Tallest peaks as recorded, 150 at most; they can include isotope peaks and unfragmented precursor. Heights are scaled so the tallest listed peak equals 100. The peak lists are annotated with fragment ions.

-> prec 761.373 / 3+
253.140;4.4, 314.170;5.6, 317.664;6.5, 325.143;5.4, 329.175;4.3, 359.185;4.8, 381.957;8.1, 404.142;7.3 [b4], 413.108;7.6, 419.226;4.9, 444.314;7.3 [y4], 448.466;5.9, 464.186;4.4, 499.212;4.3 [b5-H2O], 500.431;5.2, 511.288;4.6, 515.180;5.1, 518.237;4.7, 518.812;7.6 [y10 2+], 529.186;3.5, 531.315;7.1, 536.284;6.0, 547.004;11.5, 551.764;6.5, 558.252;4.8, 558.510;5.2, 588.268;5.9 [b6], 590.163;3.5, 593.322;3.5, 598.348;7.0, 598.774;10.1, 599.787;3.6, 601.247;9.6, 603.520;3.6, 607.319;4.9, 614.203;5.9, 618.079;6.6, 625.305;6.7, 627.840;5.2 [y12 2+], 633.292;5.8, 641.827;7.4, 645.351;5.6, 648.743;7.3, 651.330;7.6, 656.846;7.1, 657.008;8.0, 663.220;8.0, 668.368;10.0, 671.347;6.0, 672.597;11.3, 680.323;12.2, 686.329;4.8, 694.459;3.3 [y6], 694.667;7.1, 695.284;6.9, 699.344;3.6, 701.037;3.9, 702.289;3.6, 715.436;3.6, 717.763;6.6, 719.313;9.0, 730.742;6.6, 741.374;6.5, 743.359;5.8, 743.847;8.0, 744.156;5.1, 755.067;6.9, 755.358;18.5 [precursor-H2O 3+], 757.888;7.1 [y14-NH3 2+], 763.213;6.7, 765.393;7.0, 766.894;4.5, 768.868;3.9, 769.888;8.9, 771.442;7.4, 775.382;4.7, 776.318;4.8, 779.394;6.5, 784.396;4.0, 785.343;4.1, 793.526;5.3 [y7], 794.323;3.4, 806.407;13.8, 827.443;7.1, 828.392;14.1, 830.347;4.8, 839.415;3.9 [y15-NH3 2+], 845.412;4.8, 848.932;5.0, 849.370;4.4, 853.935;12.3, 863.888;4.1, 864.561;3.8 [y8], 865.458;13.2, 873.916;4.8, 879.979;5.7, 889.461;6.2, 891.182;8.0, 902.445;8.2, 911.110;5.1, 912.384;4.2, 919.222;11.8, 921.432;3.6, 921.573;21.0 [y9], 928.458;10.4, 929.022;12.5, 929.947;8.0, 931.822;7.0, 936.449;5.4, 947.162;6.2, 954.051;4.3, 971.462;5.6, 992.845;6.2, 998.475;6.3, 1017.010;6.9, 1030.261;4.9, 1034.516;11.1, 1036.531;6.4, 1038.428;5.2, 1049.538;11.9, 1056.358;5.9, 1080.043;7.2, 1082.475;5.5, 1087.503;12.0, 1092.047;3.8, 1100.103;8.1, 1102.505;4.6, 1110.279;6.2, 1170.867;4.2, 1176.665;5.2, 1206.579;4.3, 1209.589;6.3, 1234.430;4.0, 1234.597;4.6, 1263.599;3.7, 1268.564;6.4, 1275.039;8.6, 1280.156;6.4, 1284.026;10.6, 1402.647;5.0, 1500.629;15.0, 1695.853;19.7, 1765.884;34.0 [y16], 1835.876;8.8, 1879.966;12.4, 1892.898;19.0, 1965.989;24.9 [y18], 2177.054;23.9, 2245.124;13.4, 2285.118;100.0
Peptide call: DSNSLAYYNM[+15.9949]AN[+0.9840]GAVIHLALK
Confidence in the match: fair, 70%

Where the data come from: This sample is of Homo sapiens origin. Conditions of this sample: material: esophageal biopsy. Peptides were produced with trypsin as the protease. What were the spectra measured on? timsTOF Pro 2.